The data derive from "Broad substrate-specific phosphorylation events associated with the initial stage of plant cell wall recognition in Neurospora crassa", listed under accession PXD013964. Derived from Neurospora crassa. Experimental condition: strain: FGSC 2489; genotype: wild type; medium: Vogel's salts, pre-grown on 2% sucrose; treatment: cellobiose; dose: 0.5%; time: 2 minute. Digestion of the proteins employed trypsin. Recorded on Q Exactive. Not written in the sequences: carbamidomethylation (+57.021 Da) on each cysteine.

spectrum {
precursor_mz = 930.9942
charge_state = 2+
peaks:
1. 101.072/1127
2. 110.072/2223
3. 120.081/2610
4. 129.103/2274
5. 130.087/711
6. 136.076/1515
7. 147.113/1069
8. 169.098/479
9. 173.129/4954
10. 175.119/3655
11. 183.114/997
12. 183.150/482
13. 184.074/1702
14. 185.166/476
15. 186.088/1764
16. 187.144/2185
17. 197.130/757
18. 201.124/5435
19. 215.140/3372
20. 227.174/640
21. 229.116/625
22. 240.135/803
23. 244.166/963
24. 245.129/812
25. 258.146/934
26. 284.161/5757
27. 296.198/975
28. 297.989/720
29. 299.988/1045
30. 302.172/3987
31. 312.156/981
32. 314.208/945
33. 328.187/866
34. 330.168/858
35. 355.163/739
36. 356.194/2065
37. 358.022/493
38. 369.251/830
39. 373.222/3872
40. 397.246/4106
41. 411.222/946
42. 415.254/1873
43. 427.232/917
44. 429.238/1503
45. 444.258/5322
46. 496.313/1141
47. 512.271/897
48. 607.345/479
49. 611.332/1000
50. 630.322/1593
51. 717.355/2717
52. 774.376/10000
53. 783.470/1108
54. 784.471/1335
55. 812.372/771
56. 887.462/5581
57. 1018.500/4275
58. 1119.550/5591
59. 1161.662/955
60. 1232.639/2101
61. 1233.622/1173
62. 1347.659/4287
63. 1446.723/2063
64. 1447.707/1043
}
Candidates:
1. TVTLVDLTMLGSGEAPTR	99%
Calculated monoisotopic mass: 1859.9663 Da; Error: +4.1 ppm; Intensity explained: 75%; Backbone bonds with an ion: 14 of 17; From protein: Vesicular-fusion protein SEC18 (NCU03387, Q1K5G2); Protein's organism: Neurospora crassa; Neutral mass: 1859.974 Da
Annotated peaks: AP internal 169.098, a2 173.129, y1 175.119, b2-H2O 183.114, TL-CO internal 187.144, TL-H2O internal 197.130, b2 201.124, TL internal 215.140, LGS-H2O internal 240.135, LGS internal 258.146, b3-H2O 284.161, VTL-H2O internal 296.198, b3 302.172, DLT-H2O internal 312.156, VTL internal 314.208, LVD internal 328.187, DLT internal 330.168, GEAP internal 355.163, y3-NH3 356.194, y3 373.222, b4-H2O 397.246, b4 415.254, y4-NH3 427.232, TLVD internal 429.238, y4 444.258, b5-H2O 496.313, y6 630.322, y7 717.355, y8 774.376, y9 887.462, y10 1018.500, y11 1119.550, y12 1232.639, y13 1347.659, y14 1446.723